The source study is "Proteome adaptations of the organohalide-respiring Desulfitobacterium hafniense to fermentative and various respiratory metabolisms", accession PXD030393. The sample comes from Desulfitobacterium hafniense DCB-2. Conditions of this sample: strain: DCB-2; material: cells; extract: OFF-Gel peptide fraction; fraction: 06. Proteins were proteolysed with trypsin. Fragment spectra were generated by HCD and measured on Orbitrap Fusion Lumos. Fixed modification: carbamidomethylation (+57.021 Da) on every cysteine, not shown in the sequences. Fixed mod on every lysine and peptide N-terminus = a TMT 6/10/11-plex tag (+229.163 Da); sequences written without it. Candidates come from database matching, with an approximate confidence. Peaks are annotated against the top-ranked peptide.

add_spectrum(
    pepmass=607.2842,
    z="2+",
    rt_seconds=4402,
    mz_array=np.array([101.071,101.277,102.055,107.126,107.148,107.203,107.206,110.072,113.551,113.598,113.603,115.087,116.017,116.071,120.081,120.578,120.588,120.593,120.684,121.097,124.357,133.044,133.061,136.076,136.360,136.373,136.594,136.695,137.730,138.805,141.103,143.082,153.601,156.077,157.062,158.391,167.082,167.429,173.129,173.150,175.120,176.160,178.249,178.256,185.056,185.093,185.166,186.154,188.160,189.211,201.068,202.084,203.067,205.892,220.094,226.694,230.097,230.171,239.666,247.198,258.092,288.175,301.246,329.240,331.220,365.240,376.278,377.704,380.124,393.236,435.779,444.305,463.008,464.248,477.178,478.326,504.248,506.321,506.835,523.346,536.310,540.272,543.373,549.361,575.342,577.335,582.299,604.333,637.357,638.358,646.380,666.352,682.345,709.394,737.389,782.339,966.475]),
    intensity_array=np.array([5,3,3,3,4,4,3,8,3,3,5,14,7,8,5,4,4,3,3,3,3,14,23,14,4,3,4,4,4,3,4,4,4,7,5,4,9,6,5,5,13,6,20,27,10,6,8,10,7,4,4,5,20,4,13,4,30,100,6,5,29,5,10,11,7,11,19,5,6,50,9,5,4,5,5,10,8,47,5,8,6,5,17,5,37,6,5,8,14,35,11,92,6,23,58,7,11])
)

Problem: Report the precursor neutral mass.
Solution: 1212.554 Da, i.e. (m/z − 1.00728) × 2.

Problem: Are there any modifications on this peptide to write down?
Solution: No, nothing to report.

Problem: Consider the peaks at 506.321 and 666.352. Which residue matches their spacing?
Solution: With a residue mass of 160.031, cysteine (C) with carbamidomethylation matches the gap of 160.031.

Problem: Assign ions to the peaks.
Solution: {"y1 +N": 133.061, "y2 +S": 220.094, "y3 +C": 380.124, "y4 +P": 477.178, "b1 +Y": 393.236, "b2 +I": 506.321, "b3 +C": 666.352, "b4 +A": 737.389, "y2-H2O": 202.084, "y2-NH3": 203.067, "a1": 365.240, "a2": 478.326, "a3": 638.358, "a4": 709.394, "C(cam) immonium": 133.044, "Y immonium": 136.076, "whole tag": 230.171}

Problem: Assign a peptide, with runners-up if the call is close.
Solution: YICAPCSN (99%)